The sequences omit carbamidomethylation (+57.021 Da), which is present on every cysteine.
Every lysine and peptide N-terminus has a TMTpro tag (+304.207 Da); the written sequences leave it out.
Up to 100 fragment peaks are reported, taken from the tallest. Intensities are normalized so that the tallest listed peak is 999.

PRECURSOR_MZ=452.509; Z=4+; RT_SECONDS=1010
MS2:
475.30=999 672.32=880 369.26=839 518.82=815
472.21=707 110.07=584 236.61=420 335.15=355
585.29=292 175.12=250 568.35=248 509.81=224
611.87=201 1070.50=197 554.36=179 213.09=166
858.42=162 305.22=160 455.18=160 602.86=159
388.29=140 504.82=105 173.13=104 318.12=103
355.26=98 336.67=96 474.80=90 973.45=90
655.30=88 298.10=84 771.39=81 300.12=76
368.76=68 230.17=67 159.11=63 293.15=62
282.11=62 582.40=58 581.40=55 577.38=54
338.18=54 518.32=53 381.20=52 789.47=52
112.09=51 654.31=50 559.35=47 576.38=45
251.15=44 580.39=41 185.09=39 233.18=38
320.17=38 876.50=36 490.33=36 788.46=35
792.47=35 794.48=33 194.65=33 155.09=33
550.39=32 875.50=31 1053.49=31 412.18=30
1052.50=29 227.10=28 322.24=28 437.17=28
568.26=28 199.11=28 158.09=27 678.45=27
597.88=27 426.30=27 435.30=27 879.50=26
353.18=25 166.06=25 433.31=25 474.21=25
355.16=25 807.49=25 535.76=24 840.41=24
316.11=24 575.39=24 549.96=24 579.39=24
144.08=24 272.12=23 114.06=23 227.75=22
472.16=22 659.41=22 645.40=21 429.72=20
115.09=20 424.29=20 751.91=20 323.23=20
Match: KPDSVSLHCR
Est. probability: 99%
Molecular formula: C65[13C]14H133N19[15N]4O22S
Calculated monoisotopic mass: 1806.0067 Da
Intensity explained: 79%
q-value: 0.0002
Protein: Ribonucleases P/MRP protein subunit POP1 (POP1, Q99575)
Residues: 473-482
Protein's organism: Homo sapiens
Order taken from the database: none
Interpreted peaks: imm. H at 110.07, imm. R-NH3 at 112.09, y_1-NH3+ at 158.09, y_1+ at 175.12, int(PD-CO) at 185.09, int(PD) at 213.09, y_3++ at 236.61, int(LH) at 251.15, int(PDS-H2O) at 282.11, y_4++ at 293.15, int(HC) at 298.10, int(PDS) at 300.12, whole tag at 305.22, y_2-NH3+ at 318.12, int(SLH-H2O) at 320.17, y_2+ at 335.15, y_5++ at 336.67, int(SLH) at 338.18, b_1++ at 369.26, y_7++ at 429.72, y_3-NH3+ at 455.18, y_3+ at 472.21, b_3++ at 475.30, b_4-H2O++ at 509.81, b_4++ at 518.82, y_9++ at 535.76, b_5-H2O++ at 559.35, y_4-NH3+ at 568.26, b_5++ at 568.35, y_4+ at 585.29, b_6-H2O++ at 602.86, b_6++ at 611.87, y_5-H2O+ at 654.31, y_5-NH3+ at 655.30, b_7-H2O++ at 659.41, y_5+ at 672.32, y_6+ at 771.39, y_7-H2O+ at 840.41, y_7+ at 858.42, y_8+ at 973.45, y_9-H2O+ at 1052.50, y_9-NH3+ at 1053.49, y_9+ at 1070.50

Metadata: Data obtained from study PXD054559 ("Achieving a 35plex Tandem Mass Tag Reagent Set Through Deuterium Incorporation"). Derived from Homo sapiens. Sample details: material: cells. Digest: trypsin. The spectra were recorded with HCD fragmentation.